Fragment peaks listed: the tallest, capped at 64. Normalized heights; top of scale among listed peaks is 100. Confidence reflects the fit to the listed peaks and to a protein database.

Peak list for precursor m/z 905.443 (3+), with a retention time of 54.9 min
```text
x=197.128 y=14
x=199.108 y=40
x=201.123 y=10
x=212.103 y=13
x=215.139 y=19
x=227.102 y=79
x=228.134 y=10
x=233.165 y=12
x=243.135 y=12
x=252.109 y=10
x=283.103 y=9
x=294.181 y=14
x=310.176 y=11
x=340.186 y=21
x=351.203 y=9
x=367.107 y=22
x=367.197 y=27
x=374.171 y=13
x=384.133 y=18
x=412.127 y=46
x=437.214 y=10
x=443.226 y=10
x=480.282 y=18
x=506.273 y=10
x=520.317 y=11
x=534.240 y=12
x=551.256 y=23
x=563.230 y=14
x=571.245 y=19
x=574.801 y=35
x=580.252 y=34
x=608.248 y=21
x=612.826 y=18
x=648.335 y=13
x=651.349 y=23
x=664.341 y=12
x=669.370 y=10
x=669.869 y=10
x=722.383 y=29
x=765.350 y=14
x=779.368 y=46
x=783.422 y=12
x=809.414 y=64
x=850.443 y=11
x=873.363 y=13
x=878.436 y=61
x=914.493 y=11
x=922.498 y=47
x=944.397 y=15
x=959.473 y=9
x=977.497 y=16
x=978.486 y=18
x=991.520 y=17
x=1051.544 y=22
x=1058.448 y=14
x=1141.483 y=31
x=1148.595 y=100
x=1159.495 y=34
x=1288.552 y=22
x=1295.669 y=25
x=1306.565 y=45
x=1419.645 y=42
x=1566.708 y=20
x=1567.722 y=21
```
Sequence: C(+39.99)PGNPVAGHANTFIFPEISAGNIGYK
Probability: 0.70
Alternatives: something else 0.30
Fragment matches: y11 (1148.595); int. PE (227.102); y8 (809.414); y9 (922.498); b4 (412.127); b13 (1306.565); b14 (1419.645); int. PE-CO (199.108); y11++ (574.801); b12++ (580.252); b12 (1159.495); b12-H2O (1141.483); y7 (722.383); y3 (367.197); y12 (1295.669); y6 (651.349); y10 (1051.544); b13-H2O (1288.552); b15 isotope (1567.722); int. PEI (340.186); b6 (608.248); b15 (1566.708); int. EI-CO (215.139); b12-H2O++ (571.245); a4 (384.133); y4 (480.282); b10 (944.397); int. PV (197.128); b11 (1058.448); int. FPE (374.171); b9 (873.363); int. NP (212.103); y12++ (648.335); int. EI (243.135); y2 (310.176); int. NI (228.134); int. IS (201.123)

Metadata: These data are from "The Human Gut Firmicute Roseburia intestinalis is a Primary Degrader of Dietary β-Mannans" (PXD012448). The sample derives from Roseburia intestinalis L1-82. Sample details: strain: L1-82; genome: PRJNA30005; medium: YCFA with 0.5% acetylated galactoglucomannan; time: mid-exponential phase. The proteins were cleaved with trypsin. How were the spectra acquired? On Q Exactive, using HCD.